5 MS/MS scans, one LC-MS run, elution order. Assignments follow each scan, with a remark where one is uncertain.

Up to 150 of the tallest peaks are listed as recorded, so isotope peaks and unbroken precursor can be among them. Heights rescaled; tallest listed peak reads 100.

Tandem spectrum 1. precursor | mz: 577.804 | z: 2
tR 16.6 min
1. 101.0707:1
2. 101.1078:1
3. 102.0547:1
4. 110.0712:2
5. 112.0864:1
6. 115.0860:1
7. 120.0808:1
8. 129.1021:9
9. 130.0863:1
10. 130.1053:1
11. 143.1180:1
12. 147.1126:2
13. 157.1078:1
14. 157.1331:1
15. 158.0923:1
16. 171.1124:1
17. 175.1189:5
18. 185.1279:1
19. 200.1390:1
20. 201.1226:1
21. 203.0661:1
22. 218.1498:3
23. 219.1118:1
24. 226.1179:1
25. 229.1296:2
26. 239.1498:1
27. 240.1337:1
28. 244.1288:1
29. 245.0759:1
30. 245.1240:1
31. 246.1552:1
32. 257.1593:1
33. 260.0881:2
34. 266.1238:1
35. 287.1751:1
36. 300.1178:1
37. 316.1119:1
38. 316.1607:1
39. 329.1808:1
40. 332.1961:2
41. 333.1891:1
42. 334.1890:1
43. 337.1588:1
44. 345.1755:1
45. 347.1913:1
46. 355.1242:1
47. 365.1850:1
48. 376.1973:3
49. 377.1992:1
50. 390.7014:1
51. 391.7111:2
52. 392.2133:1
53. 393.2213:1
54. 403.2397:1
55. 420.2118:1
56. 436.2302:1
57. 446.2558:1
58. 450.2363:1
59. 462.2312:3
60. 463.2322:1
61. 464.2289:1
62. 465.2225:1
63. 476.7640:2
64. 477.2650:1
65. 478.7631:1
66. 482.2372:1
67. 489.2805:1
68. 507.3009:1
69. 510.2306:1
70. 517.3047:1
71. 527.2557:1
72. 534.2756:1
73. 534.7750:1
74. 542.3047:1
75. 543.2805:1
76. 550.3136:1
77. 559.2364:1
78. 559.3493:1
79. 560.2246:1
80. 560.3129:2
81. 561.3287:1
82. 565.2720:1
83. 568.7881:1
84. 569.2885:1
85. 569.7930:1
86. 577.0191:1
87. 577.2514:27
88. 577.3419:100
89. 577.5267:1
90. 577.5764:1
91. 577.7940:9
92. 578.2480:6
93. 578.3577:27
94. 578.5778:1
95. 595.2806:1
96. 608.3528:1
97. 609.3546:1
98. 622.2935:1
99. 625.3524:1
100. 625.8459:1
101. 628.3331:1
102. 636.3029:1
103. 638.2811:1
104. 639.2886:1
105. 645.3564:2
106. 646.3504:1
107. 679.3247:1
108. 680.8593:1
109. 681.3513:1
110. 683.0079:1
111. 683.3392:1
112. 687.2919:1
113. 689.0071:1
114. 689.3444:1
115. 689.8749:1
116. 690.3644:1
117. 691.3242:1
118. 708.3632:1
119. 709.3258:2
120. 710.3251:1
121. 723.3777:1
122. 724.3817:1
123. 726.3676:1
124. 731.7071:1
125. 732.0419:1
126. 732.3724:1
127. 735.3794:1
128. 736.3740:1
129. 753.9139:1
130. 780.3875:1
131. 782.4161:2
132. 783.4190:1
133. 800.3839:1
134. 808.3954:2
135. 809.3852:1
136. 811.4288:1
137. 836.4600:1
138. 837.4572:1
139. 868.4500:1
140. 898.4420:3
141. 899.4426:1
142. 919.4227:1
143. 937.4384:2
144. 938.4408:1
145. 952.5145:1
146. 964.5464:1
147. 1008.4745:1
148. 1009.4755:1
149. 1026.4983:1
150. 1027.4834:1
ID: KQYLGDQFR
Confidence: 95%
PTMs: none
Intensity explained: 7%
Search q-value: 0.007
Source protein: ABC transporter related (Amuc_0679, B2UPY1)
Position in protein: 239-247
Peak annotations: 101.0707 is Imm-Q, 101.1078 is a1, 112.0864 is Imm-R-NH3, 120.0808 is Imm-F, 157.1078 is y1-H2O, 158.0923 is y1-NH3, 175.1189 is y1, 239.1498 is b2-H2O, 240.1337 is b2-NH3, 257.1593 is b2, 565.2720 is y4, 569.2885 is prec-NH3²⁺, 569.7930 is prec-NH3²⁺ iso1, 622.2935 is y5, 735.3794 is y6, 898.4420 is y7, 899.4426 is y7 iso1, 1026.4983 is y8

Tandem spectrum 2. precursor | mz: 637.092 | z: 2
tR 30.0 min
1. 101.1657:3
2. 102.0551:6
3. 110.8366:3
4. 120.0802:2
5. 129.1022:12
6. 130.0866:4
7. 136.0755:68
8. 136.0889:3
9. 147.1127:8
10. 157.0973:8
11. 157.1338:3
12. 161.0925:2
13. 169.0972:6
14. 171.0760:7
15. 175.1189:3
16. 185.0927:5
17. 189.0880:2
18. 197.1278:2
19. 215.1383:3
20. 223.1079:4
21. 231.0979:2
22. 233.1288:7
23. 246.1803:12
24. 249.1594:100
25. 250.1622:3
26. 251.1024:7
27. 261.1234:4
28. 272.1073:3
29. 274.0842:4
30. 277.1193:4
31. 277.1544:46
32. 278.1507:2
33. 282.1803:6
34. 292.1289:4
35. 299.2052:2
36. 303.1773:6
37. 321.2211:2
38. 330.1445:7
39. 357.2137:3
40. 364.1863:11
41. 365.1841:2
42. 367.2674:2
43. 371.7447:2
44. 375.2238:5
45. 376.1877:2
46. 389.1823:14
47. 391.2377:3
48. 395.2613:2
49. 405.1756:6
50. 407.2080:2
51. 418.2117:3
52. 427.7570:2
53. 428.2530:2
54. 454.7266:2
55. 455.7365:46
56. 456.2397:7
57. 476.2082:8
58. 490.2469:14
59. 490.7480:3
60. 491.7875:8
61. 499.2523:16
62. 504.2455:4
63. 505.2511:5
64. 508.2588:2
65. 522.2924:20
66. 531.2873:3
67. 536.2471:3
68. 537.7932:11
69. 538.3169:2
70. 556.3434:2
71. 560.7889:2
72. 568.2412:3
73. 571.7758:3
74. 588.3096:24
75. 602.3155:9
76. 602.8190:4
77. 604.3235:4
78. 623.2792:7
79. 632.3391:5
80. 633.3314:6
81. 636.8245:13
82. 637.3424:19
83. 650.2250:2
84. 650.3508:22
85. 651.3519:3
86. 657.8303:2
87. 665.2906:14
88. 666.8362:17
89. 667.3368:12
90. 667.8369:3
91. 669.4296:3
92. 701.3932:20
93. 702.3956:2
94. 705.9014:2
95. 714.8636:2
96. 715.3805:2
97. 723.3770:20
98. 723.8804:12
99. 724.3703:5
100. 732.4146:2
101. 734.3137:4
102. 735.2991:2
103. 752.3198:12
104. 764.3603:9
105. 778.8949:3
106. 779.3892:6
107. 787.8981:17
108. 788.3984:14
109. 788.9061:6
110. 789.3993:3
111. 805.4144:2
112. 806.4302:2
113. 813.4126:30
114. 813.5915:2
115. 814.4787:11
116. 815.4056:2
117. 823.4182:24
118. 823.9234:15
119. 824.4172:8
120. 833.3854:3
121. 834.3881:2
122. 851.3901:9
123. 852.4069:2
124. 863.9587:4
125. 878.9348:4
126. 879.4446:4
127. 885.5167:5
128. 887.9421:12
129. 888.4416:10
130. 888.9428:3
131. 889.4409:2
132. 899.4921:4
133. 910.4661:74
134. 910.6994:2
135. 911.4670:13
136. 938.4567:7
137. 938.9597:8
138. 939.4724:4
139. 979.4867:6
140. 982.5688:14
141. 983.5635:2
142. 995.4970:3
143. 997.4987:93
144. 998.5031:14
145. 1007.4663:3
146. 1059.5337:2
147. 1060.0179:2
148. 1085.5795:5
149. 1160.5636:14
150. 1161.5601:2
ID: unidentified
Several fragments fit a peptide of similar m/z: LYSPYQFEVK (2+), giving 147.1127 is y1, 246.1803 is y2, 277.1544 is b2, 364.1863 is b3, 375.2238 is y3, 522.2924 is y4, 650.3508 is y5, 813.4126 is y6, 910.4661 is y7, 997.4987 is y8, 1160.5636 is y9

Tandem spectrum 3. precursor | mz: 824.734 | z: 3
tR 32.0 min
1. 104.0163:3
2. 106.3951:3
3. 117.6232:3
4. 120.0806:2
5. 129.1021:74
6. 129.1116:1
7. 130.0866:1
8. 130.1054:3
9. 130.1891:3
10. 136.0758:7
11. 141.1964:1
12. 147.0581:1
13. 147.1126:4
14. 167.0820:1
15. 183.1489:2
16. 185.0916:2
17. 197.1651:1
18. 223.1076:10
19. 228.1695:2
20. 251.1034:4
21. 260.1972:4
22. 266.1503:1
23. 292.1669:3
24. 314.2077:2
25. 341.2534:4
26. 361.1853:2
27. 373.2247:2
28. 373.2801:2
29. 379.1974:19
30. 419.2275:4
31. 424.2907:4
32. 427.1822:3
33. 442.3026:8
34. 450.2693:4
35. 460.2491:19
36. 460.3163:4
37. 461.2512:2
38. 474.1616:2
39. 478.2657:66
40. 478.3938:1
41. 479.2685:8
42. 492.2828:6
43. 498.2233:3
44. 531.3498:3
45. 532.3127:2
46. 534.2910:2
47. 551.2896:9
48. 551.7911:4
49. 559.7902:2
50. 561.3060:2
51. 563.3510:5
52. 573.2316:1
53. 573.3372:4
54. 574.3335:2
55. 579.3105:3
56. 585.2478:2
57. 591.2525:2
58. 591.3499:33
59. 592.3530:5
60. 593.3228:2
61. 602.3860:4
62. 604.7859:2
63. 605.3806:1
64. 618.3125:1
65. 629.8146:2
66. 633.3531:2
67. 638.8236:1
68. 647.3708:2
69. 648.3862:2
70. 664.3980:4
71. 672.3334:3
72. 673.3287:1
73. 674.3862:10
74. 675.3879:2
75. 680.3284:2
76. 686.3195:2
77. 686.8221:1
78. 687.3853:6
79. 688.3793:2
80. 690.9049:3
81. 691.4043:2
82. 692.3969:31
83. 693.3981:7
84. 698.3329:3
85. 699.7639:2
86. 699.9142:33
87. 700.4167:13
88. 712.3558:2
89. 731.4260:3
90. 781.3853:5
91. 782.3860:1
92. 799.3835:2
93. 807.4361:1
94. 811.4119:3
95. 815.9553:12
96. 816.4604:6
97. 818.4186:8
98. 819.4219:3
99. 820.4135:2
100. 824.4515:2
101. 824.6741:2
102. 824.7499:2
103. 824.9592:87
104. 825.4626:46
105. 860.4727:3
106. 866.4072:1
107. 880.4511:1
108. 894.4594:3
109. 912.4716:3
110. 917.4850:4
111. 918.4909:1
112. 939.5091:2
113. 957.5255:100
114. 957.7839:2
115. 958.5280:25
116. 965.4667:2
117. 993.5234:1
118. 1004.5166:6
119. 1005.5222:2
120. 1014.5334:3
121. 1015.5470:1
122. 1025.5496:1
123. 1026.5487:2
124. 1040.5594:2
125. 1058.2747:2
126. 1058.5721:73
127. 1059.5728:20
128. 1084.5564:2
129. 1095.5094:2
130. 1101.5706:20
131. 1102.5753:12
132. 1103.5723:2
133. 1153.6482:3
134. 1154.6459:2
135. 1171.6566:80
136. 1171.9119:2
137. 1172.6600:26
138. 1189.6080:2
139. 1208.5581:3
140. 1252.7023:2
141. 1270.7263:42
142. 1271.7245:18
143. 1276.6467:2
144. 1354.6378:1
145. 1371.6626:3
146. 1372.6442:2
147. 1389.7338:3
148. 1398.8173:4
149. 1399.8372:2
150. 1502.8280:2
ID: no reliable match
Several fragments fit a peptide of similar m/z: SYKVLTPEEAASLIK (2+), giving 147.1126 is y1, 251.1034 is b2, 260.1972 is y2, 373.2801 is y3, 379.1974 is b3, 460.3163 is y4, 478.2657 is b4, 531.3498 is y5, 591.3499 is b5, 602.3860 is y6, 692.3969 is b6, 731.4260 is y7, 860.4727 is y8, 918.4909 is b8, 957.5255 is y9, 1058.5721 is y10, 1171.6566 is y11, 1189.6080 is b11, 1270.7263 is y12, 1276.6467 is b12, 1389.7338 is b13, 1398.8173 is y13

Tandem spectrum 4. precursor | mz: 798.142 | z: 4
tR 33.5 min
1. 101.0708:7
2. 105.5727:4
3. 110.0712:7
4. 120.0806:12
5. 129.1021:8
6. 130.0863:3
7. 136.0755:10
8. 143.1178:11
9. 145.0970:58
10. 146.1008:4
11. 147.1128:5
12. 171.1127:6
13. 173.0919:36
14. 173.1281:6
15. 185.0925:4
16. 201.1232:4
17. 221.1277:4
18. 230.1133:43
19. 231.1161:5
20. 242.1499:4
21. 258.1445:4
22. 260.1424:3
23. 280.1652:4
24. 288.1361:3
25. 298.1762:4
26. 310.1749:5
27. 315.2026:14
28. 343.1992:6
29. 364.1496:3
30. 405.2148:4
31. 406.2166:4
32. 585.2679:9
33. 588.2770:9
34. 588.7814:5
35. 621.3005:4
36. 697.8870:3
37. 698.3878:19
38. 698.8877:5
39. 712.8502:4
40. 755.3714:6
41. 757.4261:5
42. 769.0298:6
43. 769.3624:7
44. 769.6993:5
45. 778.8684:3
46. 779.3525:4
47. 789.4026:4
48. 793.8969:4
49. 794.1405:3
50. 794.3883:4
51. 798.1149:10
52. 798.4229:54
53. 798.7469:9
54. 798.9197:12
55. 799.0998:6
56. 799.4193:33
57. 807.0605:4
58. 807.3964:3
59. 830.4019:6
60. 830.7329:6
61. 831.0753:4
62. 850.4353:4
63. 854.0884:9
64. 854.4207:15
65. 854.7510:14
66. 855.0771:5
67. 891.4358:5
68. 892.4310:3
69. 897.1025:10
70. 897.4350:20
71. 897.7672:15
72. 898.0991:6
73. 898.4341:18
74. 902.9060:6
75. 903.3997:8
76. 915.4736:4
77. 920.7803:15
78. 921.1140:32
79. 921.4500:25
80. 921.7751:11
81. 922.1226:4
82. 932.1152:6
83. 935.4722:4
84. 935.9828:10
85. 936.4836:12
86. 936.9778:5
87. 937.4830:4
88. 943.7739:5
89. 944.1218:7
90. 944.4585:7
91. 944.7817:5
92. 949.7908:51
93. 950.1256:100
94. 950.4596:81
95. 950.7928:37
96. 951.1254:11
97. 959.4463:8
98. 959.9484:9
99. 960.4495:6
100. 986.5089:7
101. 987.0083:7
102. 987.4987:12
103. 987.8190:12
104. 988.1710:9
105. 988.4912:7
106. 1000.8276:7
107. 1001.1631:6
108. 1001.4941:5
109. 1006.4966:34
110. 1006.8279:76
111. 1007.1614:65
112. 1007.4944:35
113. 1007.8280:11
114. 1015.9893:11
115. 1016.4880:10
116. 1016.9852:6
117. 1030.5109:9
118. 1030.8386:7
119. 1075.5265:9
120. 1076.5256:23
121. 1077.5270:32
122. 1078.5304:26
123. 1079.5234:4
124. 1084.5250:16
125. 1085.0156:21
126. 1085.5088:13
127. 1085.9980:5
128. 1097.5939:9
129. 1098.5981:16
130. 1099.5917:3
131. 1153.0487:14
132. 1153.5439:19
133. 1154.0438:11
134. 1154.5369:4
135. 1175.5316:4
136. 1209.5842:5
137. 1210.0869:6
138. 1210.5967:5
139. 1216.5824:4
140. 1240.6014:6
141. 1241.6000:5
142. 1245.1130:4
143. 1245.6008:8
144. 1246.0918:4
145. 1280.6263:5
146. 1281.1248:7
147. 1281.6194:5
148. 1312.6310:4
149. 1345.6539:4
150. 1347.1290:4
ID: unidentified

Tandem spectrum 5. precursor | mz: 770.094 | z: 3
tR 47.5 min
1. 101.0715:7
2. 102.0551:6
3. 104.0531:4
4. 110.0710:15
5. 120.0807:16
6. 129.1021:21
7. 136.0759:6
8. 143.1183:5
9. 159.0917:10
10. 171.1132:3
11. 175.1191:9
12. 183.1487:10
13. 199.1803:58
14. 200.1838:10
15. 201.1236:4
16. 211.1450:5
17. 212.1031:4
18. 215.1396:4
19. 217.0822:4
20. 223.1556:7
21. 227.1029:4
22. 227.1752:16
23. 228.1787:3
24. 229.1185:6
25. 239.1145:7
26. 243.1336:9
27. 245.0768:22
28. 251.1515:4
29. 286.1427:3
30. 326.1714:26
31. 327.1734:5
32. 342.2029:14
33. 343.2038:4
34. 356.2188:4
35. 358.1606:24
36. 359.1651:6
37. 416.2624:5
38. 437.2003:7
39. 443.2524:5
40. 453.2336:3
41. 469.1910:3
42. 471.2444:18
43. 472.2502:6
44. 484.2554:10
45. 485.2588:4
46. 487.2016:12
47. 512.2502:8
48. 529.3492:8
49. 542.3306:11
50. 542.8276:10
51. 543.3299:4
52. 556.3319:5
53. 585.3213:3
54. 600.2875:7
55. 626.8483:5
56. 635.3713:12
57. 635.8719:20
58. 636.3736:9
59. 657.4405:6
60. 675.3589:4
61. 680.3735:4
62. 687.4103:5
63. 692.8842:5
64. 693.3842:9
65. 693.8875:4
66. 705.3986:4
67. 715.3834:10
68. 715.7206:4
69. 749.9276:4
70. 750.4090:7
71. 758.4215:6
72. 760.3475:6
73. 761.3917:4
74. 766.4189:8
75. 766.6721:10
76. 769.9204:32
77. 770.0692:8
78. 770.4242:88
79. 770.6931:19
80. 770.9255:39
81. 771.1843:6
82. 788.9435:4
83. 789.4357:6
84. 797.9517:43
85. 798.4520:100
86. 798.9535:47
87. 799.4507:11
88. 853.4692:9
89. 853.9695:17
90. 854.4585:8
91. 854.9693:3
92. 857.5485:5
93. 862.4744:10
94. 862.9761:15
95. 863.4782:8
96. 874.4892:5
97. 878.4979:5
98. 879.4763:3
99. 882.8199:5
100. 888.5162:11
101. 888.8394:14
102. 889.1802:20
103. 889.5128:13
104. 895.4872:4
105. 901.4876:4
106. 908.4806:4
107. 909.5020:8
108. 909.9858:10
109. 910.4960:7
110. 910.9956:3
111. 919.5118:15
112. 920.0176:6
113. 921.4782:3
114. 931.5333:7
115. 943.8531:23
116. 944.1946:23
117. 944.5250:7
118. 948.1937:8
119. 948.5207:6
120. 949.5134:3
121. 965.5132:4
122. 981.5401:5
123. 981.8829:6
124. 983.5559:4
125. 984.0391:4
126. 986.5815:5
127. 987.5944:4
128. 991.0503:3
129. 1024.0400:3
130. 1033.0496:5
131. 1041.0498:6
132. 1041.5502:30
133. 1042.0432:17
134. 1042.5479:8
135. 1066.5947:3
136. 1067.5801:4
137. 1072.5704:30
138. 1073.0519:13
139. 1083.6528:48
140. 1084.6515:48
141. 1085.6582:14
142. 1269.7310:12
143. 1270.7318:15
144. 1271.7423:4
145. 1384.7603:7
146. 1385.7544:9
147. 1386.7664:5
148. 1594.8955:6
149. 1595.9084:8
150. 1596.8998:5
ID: no reliable match

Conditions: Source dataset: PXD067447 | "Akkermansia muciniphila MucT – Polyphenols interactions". The material is from Akkermansia muciniphila ATCC BAA-835. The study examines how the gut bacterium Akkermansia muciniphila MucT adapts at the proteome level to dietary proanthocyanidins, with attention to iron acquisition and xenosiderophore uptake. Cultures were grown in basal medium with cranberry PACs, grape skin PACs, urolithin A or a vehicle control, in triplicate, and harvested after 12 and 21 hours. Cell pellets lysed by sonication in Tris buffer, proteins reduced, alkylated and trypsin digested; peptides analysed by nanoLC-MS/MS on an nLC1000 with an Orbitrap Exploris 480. Conditions of this sample: strain: MucT (ATCC BAA-835); material: cells; medium: basal medium; treatment: vehicle control; time: 21 h. Enzymatic digestion was performed using trypsin. Instrument used: Orbitrap Exploris 480. Fragmentation used: HCD.